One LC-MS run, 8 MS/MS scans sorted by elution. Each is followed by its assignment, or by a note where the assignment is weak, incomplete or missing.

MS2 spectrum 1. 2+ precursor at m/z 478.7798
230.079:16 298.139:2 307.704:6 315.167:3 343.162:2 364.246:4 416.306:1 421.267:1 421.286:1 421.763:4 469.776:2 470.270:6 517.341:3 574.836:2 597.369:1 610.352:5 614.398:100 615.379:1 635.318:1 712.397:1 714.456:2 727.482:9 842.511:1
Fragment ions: 230.08 (b(2)); 307.70 (y(5)^2); 315.17 (a(3)); 343.16 (b(3)); 364.25 (y(6)^2); 416.31 (y(3)); 421.76 (y(7)^2); 469.78 (parent-H2O^2); 470.27 (parent-NH3^2); 517.34 (y(4)); 597.37 (y(5)-NH3); 614.40 (y(5)); 727.48 (y(6)); 842.51 (y(7))
Best match: NN(deam)IPTKLR
Confidence: good, 85%
Also possible: N(deam)NIPTKLR (speculative, 15%)
The site of the modification is ambiguous.
Calculated monoisotopic mass: 955.5451 Da | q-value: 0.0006

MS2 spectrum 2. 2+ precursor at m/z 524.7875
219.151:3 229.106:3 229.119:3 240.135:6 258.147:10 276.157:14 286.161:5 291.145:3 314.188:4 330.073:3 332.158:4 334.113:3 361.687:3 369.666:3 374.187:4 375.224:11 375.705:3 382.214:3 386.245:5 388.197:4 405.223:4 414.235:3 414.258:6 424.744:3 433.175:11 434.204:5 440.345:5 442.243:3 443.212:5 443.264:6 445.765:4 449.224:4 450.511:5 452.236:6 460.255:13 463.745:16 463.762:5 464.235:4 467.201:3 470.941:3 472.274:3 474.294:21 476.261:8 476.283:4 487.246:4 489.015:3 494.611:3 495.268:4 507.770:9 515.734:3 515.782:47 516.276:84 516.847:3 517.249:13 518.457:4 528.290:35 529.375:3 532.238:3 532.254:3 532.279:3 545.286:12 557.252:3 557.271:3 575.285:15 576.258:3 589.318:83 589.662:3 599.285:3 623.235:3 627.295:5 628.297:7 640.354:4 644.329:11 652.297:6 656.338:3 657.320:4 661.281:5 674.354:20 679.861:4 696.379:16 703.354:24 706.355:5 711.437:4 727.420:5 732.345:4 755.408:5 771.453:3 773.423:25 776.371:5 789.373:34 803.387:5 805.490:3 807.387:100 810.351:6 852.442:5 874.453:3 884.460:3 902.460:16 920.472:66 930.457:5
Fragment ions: 229.12 (int. VE); 258.15 (y(2)-H2O); 276.16 (y(2)); 286.16 (y(5)-H2O^2); 332.16 (int. IW(diox)); 375.22 (y(3)); 433.18 (int. W(diox)DV); 442.24 (b(3)-H2O); 443.21 (int. DVVE); 460.26 (b(3)); 474.29 (y(4)); 515.78 (parent-H2O^2); 516.28 (parent-NH3^2); 532.24 (int. W(diox)DVV); 557.27 (b(4)-H2O); 575.29 (b(4)); 589.32 (y(5)); 656.34 (b(5)-H2O); 657.32 (b(5)-NH3); 674.35 (b(5)); 755.41 (b(6)-H2O); 773.42 (b(6)); 789.37 (y(6)-H2O); 807.39 (y(6)); 884.46 (b(7)-H2O); 902.46 (b(7)); 920.47 (y(7))
Best match: KIW(diox)DVVEK
Confidence: good, 90%
Also possible: -
Calculated monoisotopic mass: 1047.5601 Da | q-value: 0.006

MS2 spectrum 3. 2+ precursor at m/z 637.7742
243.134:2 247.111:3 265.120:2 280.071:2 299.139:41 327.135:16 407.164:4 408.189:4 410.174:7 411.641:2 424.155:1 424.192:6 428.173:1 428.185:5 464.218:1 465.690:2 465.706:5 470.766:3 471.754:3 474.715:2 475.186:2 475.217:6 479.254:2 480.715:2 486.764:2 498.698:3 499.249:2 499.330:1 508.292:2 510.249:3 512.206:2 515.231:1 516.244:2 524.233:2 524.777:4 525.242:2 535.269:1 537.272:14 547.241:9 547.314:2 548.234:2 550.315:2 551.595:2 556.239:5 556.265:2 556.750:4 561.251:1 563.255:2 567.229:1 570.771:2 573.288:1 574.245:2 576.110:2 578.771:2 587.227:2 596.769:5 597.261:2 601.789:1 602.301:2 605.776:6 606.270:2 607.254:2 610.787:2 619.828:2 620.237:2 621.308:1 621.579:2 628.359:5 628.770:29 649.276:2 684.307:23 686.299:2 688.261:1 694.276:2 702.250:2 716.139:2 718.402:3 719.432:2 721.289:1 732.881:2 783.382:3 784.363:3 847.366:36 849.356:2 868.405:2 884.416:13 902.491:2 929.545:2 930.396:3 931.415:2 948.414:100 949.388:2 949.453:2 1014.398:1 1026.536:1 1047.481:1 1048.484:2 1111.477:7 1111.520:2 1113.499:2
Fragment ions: 265.12 (int. YT); 299.14 (a(2)); 327.14 (b(2)); 407.16 (y(3)-NH3); 410.17 (b(3)-H2O); 424.16 (int. M(ox)IM(diox)); 424.19 (y(3)); 428.19 (b(3)); 465.71 (y(7)-H2O^2); 474.72 (y(7)^2); 525.24 (int. TYM(ox)I); 537.27 (y(4)); 547.24 (y(8)-H2O^2); 556.24 (y(8)^2); 605.78 (parent-CH4SO^2); 628.77 (parent-H2O^2); 684.31 (y(5)); 847.37 (y(6)); 884.42 (y(7)-CH4SO); 930.40 (y(7)-H2O); 948.41 (y(7)); 1014.40 (b(7)); 1047.48 (y(8)-CH4SO); 1111.48 (y(8))
Best match: YYTYM(ox)IM(diox)NK
Confidence: good, 90%
Also possible: -
Calculated monoisotopic mass: 1273.5359 Da | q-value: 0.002

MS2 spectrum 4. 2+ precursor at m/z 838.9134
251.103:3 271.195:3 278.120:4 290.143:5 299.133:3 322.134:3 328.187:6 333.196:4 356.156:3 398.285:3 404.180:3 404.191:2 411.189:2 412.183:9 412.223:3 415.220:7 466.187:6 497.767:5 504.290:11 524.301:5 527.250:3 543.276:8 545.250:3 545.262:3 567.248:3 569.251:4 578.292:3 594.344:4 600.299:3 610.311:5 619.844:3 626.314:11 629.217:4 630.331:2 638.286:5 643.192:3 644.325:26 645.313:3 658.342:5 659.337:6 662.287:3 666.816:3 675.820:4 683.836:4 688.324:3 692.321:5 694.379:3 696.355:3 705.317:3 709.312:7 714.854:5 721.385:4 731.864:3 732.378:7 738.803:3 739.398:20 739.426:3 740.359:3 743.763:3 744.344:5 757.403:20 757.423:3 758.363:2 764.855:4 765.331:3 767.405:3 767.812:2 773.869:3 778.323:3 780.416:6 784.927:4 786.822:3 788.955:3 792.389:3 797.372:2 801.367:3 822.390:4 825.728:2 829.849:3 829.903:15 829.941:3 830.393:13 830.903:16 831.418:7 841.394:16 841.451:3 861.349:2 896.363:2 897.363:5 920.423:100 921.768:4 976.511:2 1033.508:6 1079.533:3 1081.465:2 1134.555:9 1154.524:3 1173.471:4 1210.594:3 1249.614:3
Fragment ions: 290.14 (y(2)); 328.19 (b(3)); 404.19 (y(3)); 412.18 (y(7)^2); 415.22 (b(4)); 543.28 (b(5)); 567.25 (y(4)); 626.31 (b(6)-H2O); 638.29 (y(5)); 644.33 (b(6)); 666.82 (y(12)-NH3^2); 709.31 (y(6)); 731.86 (y(13)^2); 739.40 (b(7)-H2O); 757.40 (b(7)); 829.90 (parent-H2O^2); 830.39 (parent-NH3^2); 920.42 (y(8)); 1033.51 (y(9)); 1134.56 (y(10))
Best match: VDLSQTLPNAAYNN(deam)R
Confidence: good, 85%
Also possible: VDLSQTLPNAAYN(deam)NR (speculative, 15%)
The site of the modification is ambiguous.
Calculated monoisotopic mass: 1675.8166 Da | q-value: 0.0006

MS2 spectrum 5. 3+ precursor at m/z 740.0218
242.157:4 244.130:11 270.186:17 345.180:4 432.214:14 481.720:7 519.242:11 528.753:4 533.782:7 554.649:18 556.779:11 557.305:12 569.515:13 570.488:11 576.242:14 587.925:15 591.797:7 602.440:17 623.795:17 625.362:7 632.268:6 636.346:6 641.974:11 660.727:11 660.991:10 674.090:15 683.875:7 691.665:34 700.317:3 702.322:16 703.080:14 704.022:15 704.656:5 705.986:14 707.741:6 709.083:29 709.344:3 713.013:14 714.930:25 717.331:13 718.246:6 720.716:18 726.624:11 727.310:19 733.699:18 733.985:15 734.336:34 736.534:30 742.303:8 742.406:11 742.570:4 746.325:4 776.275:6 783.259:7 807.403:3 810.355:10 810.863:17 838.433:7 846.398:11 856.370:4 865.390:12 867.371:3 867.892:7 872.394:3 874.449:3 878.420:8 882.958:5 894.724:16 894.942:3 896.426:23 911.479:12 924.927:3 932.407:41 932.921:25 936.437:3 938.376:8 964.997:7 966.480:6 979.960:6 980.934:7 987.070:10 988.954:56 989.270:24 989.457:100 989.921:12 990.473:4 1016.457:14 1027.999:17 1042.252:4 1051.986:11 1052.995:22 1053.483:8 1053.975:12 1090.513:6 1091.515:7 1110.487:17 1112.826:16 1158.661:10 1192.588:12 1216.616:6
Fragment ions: 623.80 (y(11)^2); 702.32 (y(18)^3); 709.34 (b(12)^2); 734.34 (parent-NH3^3); 867.89 (y(15)^2); 932.41 (y(16)^2); 979.96 (y(17)-H2O^2); 988.95 (y(17)^2); 989.46 (y(9)); 1053.00 (y(18)^2); 1090.51 (y(10)); 1091.52 (y(10) M+1)
Best match: IQLEDW(ox)NGRTSTADYASFK
Confidence: speculative, 30%
Also possible: -

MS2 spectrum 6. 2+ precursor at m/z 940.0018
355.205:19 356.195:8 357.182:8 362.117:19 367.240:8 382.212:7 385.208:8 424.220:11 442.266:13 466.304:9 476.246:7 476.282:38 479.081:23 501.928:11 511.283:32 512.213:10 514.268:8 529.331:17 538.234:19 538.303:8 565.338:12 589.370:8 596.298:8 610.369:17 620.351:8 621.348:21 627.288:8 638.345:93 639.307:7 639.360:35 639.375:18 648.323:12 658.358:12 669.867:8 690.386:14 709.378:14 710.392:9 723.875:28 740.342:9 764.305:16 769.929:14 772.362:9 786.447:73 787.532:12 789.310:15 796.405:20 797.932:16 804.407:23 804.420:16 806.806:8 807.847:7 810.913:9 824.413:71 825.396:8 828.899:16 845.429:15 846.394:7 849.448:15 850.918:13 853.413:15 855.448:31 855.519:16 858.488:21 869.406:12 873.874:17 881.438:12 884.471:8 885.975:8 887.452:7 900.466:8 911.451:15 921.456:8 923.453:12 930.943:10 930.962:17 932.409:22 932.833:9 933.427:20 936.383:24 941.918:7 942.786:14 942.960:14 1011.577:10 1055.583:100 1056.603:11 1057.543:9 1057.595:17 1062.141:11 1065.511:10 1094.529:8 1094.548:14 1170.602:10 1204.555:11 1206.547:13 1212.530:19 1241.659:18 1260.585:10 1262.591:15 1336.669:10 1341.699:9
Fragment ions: 385.21 (int. VVAD); 476.28 (y(4)); 511.28 (int. PNVTV); 620.35 (b(7)-H2O); 638.35 (b(7)); 709.38 (b(8)); 786.45 (y(7)); 824.41 (b(9)); 921.46 (b(10)); 1055.58 (y(10)); 1170.60 (y(11)); 1241.66 (y(12))
Best match: LGDGPVVADPTAPNVTVTR
Confidence: fair, 80%
Also possible: -

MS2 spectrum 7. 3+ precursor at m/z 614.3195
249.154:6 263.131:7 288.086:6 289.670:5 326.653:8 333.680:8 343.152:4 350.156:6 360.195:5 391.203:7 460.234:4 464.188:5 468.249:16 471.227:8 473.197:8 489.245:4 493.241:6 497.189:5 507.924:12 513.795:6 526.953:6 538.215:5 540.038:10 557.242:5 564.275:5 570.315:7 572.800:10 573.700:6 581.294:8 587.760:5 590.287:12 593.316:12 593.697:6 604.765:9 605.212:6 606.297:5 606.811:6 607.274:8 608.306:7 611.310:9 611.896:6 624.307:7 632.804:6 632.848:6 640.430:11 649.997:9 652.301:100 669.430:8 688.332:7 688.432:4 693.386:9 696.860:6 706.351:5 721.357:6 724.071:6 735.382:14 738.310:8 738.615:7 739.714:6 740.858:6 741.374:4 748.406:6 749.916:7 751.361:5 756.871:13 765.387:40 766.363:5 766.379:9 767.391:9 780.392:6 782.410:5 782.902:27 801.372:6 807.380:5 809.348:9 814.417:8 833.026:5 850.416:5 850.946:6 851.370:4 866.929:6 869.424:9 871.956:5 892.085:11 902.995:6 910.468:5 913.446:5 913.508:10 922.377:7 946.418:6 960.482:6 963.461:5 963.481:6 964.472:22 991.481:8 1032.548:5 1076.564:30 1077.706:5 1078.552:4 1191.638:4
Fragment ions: 326.65 (y(5)^2); 360.20 (y(3)); 391.20 (b(3)); 471.23 (y(4)-H2O); 489.25 (y(4)); 608.31 (parent-H2O^3); 611.31 (y(10)^2); 652.30 (y(5)); 735.38 (b(6)); 741.37 (b(12)^2); 765.39 (y(6)); 782.90 (y(13)^2); 963.48 (b(8)); 1076.56 (b(9))
Best match: LYNTKDDLLLYT(fo)NAR
Confidence: good, 90%
Also possible: -
Calculated monoisotopic mass: 1839.9367 Da | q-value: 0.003

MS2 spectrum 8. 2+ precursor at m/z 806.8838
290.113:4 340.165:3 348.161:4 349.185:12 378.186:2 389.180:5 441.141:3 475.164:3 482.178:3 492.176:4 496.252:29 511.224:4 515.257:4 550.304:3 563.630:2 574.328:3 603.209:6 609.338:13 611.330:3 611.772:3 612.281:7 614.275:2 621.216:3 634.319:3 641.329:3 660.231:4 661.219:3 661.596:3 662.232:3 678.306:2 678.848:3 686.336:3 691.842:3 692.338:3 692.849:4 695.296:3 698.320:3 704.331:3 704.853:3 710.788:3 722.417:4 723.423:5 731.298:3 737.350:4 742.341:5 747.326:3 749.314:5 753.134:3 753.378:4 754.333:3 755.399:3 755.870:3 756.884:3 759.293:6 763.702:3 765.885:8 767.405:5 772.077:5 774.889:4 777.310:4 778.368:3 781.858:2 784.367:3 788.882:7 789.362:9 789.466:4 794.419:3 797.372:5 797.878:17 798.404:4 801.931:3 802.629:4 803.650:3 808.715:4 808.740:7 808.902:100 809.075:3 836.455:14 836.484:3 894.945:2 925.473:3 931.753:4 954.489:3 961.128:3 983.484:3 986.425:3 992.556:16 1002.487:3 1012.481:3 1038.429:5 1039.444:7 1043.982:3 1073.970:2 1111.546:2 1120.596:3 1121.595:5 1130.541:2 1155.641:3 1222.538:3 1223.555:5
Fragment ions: 349.19 (y(3)); 492.18 (b(4)); 496.25 (y(4)); 603.21 (b(5)-H2O); 609.34 (y(5)); 621.22 (b(5)); 660.23 (b(6)-H2O); 661.22 (b(6)-NH3); 692.34 (y(12)^2); 722.42 (y(6)); 749.31 (a(7)); 759.29 (b(7)-H2O); 774.89 (parent-CH4SO^2); 777.31 (b(7)); 797.88 (parent-H2O^2); 836.46 (y(7)); 986.43 (b(9)-H2O); 992.56 (y(9)); 1121.60 (y(10))
Best match: QTDM(ox)Q(deam)GVNLLFSSR
Confidence: good, 85%
Also possible: Q(deam)TDM(ox)QGVNLLFSSR (speculative, 10%)
The site of the modification is ambiguous.
Calculated monoisotopic mass: 1611.7563 Da | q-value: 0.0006

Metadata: The sample was prepared from Bos taurus. Conditions of this sample: material: feces; setting: rewilded free-ranging herd, forest and coastal foraging; extract: microbial cell protein, in-gel tryptic digest. Proteins were subjected to digestion with trypsin. The mass spectrometer was timsTOF Pro.